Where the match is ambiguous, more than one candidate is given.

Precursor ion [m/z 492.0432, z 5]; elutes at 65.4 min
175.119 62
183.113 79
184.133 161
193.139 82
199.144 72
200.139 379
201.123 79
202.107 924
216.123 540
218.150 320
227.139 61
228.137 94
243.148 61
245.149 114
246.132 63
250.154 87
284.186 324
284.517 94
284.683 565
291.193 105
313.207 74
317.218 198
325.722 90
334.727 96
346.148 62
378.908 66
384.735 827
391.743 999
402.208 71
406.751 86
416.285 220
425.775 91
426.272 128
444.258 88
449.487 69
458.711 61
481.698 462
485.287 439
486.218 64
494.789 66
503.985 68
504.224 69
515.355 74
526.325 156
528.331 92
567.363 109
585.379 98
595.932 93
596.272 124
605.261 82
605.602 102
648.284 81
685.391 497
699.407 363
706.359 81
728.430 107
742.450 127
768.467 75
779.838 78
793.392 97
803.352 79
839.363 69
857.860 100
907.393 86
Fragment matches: 218.15: y2 +AK, 317.22: y3 +V, 416.29: y4 +V, 515.36: y5 +V, 494.79: y9++, 228.14: b2 +NI, 803.35: b14++, 907.39: b16++ +AH, 605.26: b16+++, 201.12: y2-NH3, 200.14: a2
Top candidate: NIDNPAIADIYTEHAHQVVVAK, carrying a calcium ion in place of two protons (+37.947 Da) at an undetermined site (0.40)
Neutral mass: 2455.180 Da

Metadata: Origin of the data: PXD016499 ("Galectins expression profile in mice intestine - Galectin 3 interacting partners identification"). The sample under study is from Mus musculus. Recorded for this sample: strain: C57BL/6; material: jejunum enterocytes. The proteins had been digested by trypsin. Fragmentation = HCD.